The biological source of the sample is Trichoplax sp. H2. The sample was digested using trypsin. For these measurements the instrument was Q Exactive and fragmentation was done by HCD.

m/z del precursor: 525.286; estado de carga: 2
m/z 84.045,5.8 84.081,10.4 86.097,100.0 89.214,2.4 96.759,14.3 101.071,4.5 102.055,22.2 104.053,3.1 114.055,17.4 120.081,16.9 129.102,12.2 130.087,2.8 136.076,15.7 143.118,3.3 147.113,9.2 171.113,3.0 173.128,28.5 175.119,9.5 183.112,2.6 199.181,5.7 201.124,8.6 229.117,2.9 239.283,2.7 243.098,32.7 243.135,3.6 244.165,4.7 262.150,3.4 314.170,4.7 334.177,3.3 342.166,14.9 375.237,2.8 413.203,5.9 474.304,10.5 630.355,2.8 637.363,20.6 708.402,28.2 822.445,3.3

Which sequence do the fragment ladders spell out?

The precursor ion at m/z 525.286 carries charge 2+, so its neutral mass is 1048.557 Da.

From the C-terminus, the y series, with water plus one proton (19.018) as its origin:
y1 175.119: +156.101 = R
y2 262.150: +87.031 = S
y3 375.237: +113.087 = L/I
y4 474.304: +99.067 = V
y5 637.363: +163.059 = Y
y6 708.402: +71.039 = A
Delta mass, final y ion to intact peptide (MH+): 341.16 = a gap that this step does not resolve

Take a proton (1.007) as the start and read the b series from the N-terminus:
b1 114.055: +113.048 = A with the terminal +42.01
b2 243.098: +129.043 = E
b3 342.166: +99.068 = V
b4 413.203: +71.037 = A

The assignment is [+42.0106]-AEVAYVLSR, and calculation gives its mass as 1048.555 Da. The masses do not tell L from I, so that choice is not read from the ladders.

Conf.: firm
Assigned peaks:
* 84.045 = E-H2O immonium
* 86.097 = L/I immonium
* 102.055 = E immonium
* 114.055 = b1
* 136.076 = Y immonium
* 143.118 = internal VA-CO
* 171.113 = internal VA
* 173.128 = internal LS-CO
* 175.119 = y1
* 183.112 = internal LS-H2O
* 201.124 = internal LS
* 229.117 = internal EV
* 243.098 = b2
* 262.150 = y2
* 314.170 = a3
* 334.177 = internal VAY
* 342.166 = b3
* 375.237 = y3
* 413.203 = b4
* 474.304 = y4
* 637.363 = y5
* 708.402 = y6